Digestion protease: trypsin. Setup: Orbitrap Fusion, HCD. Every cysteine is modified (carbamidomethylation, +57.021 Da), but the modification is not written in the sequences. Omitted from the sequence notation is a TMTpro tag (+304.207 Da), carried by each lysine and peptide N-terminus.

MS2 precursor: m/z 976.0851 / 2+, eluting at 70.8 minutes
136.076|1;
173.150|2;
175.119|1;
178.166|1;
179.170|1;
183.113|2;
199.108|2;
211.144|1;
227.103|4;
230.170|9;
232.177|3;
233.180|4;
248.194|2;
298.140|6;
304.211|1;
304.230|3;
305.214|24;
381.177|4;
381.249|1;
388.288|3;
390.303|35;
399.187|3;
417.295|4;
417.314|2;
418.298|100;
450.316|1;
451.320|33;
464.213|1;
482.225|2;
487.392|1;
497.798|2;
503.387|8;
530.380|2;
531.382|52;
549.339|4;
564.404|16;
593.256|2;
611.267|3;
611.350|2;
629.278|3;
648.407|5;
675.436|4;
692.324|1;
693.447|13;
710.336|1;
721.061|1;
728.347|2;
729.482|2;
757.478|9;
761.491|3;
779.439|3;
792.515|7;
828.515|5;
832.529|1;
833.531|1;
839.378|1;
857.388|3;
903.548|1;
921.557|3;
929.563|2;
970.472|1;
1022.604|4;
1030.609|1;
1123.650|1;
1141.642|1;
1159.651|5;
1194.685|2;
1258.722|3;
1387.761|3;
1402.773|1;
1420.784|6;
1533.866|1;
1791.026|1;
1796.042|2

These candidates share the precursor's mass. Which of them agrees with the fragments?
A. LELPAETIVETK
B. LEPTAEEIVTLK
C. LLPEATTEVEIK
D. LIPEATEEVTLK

C: LLPEATTEVEIK. For the b and y ions, the match counts are 7 for A, 5 for B, 19 for C and 13 for D.

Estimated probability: 99%
Peak assignments:
m/z 418.298: b1
m/z 531.382: b2
m/z 390.303: a1
m/z 451.320: y1
m/z 305.214: tag ion
m/z 564.404: y2
m/z 693.447: y3
m/z 757.478: b4
m/z 503.387: a2
m/z 792.515: y4
m/z 1420.784: y10
m/z 298.140: int(PEA)
m/z 828.515: b5
m/z 1159.651: b8
m/z 227.103: int(PE)
m/z 1022.604: y6
m/z 675.436: y3-H2O
m/z 629.278: int(PEATTE)
m/z 921.557: y5
m/z 1387.761: b10
m/z 399.187: int(PEAT)
m/z 1258.722: b9
m/z 199.108: int(PE-CO)
m/z 929.563: b6
m/z 1194.685: y8
m/z 729.482: a4
m/z 1123.650: y7
m/z 1402.773: y10-H2O
m/z 903.548: y5-H2O
m/z 1141.642: b8-H2O
m/z 1030.609: b7
m/z 1533.866: y11
m/z 211.144: int(LP)